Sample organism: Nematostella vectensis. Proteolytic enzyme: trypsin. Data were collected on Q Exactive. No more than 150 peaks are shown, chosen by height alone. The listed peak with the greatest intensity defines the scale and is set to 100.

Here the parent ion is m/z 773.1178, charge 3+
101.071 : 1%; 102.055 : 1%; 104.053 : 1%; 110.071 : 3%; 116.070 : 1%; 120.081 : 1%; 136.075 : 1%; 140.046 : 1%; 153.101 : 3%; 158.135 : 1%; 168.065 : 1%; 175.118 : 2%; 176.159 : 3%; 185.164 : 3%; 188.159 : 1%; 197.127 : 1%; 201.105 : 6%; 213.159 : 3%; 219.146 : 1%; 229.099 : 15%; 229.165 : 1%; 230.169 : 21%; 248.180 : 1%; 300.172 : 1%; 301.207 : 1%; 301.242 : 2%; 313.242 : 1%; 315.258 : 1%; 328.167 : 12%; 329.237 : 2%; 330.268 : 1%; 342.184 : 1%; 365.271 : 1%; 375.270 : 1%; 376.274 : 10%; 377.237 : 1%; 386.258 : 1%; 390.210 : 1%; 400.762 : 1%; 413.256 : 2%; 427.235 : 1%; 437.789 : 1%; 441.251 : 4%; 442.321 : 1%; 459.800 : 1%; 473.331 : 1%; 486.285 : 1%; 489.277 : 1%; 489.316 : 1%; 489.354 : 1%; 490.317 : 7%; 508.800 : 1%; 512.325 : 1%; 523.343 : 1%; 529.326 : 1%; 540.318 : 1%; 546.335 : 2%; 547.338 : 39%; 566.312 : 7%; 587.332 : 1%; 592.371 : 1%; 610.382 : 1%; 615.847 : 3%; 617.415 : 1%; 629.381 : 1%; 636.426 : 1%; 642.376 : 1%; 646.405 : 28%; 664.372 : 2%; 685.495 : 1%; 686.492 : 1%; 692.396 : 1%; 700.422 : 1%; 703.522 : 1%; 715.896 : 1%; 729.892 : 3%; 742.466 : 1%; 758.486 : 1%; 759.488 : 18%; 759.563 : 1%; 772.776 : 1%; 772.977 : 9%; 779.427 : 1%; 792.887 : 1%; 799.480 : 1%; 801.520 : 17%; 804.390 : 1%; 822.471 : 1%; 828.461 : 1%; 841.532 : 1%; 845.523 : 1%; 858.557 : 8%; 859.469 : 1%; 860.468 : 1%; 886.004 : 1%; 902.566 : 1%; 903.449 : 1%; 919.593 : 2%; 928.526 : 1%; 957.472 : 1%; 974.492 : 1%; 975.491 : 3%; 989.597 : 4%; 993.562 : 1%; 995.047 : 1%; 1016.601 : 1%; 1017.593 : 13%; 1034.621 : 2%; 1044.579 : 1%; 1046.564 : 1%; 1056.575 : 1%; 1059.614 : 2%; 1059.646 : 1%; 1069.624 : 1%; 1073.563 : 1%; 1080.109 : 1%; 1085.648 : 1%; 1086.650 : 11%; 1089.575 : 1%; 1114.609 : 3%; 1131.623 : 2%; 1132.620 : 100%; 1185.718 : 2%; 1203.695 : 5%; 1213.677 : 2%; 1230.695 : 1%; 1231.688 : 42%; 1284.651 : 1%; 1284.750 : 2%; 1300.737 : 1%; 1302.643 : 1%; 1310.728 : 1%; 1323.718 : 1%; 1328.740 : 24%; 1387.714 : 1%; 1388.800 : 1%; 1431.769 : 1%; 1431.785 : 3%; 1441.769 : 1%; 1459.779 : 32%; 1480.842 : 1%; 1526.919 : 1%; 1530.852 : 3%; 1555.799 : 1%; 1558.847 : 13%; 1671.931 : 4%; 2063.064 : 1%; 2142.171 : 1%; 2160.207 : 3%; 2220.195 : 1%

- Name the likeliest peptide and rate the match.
  * (+229.16)-VK(+229.16)DTDDVPMVLVGNK(+229.16) (confidence 0.99)

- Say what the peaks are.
  1132.620 b6, 1231.688 b7, 547.338 y3, 1459.779 b9, 646.405 y4, 1328.740 b8, 230.169 whole tag, 759.488 y5, 801.520 b3, 229.099 internal-PM, 1558.847 b10, 1017.593 b5, 328.167 internal-VPM, 1086.650 y8, 376.274 y1, 858.557 y6, 490.317 y2, 201.105 internal-PM-CO, 1203.695 a7, 441.251 internal-PMVL, 989.597 y7, 1671.931 b11, 1431.785 a9, 185.164 internal-VL-CO, 1114.609 b6-H2O, 1530.852 a10, 213.159 internal-VL, 1213.677 b7-H2O, 1185.718 y9, 329.237 b1, 301.242 a1, 540.318 internal-PMVLV, 1441.769 b9-H2O, 629.381 y4-NH3, 686.492 b2, 1300.737 y10, 902.566 b4, 742.466 y5-NH3, 1069.624 y8-NH3, 427.235 internal-VPMV, 529.326 y3-H2O, 995.047 y14^2+, 841.532 y6-NH3, 886.004 b12^2+, 197.127 internal-VP, 1310.728 b8-H2O, 104.053 imm M

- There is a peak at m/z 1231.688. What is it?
  m/z 1231.688, ion b7, the first 7 residues (VKDTDDV), charge 1+.

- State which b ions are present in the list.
  b1, b2, b3, b4, b5, b6, b7, b8, b9, b10, b11 and b12.

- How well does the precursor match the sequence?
  Calc. m/z 773.1183, error -0.7 ppm.

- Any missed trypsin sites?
  1, on the C-terminal side of K2.